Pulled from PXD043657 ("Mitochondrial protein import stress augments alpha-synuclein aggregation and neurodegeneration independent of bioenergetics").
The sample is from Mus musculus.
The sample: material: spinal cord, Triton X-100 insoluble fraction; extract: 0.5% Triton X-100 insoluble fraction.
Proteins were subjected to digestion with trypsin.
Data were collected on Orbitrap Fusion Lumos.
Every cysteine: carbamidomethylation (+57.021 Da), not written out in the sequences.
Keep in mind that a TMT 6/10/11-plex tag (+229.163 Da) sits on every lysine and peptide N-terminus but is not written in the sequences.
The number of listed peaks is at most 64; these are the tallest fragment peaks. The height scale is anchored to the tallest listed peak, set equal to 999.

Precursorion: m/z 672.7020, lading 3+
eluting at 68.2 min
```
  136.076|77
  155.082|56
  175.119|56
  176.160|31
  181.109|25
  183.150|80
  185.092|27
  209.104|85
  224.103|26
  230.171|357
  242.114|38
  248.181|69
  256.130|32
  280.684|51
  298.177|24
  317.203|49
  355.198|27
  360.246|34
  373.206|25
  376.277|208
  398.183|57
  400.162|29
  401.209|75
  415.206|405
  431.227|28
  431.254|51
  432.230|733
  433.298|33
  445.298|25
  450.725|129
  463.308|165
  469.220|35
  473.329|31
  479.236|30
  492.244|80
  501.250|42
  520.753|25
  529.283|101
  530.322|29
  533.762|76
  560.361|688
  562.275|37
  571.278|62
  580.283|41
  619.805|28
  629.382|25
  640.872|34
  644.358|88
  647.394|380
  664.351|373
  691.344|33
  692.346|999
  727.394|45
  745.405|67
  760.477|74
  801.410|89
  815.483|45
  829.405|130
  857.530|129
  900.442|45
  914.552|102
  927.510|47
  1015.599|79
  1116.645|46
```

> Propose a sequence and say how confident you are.
SDPYHATTGPLSPSK (prob. 0.99)

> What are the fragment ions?
Y immonium 136.076; internal-GP 155.082; internal-HA-CO 181.109; internal-SP 185.092; internal-HA 209.104; tag ion 230.171; internal-TGP 256.130; y3 2+ 280.684; internal-PLS 298.177; b1 317.203; internal-GPLS 355.198; y1 376.277; internal-PYH 398.183; b5 2+ 415.206; b2 432.230; y2-H2O 445.298; b6 2+ 450.725; y2 463.308; internal-PYHA 469.220; b7-H2O 2+ 492.244; b7 2+ 501.250; b3 529.283; y3 560.361; b9-H2O 2+ 571.278; b9 2+ 580.283; b10-H2O 2+ 619.805; y4-H2O 629.382; y4 647.394; a4 664.351; b4 692.346; y5 760.477; a5 801.410; b5 829.405; y6 857.530; b6 900.442; y7 914.552; y8 1015.599; y9 1116.645

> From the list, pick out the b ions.
b1, b2, b3, b4, b5, b6, b7 and b9.

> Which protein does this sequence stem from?
Gap junction alpha-1 protein (Gja1, P23242), residues 244 to 258.

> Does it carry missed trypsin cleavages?
Count: 0.